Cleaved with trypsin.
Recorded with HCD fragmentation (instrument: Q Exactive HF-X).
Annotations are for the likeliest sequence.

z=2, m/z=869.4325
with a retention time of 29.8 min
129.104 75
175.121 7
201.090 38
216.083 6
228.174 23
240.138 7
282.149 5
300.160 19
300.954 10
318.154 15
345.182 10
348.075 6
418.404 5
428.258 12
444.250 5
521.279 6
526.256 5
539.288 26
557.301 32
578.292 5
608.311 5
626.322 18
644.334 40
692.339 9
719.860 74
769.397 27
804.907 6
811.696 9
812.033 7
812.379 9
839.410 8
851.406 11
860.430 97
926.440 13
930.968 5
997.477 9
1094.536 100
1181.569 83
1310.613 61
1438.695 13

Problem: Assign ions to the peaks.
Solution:
| m/z | ion |
|---|---|
| 175.12 | y1 |
| 578.29 | y5 |
| 692.34 | y6 |
| 839.41 | y7 |
| 926.44 | y8 |
| 997.48 | y9 |
| 1094.54 | y10 |
| 1181.57 | y11 |
| 1310.61 | y12 |
| 1438.70 | y13 |
| 719.86 | y13²⁺ |
| 769.40 | y14²⁺ |
| 804.91 | y15²⁺ |
| 201.09 | b2 |
| 300.16 | b3 |
| 428.26 | b4 |
| 557.30 | b5 |
| 644.33 | b6 |
| 282.15 | b3-H2O |
| 539.29 | b5-H2O |
| 626.32 | b6-H2O |
| 860.43 | p-H2O²⁺ |
| 228.17 | internal VK |
| 345.18 | internal KES |
| 444.25 | internal VKES |

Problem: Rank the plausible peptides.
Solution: EAVKESPASFNSQTSR (0.99)

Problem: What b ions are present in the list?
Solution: b2, b3, b4, b5 and b6.

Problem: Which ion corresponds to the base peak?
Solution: m/z 1094.536 = y10; the last 10 residues (PASFNSQTSR), charge 1+.

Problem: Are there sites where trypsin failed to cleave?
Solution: Yes: after K4 (1 in all).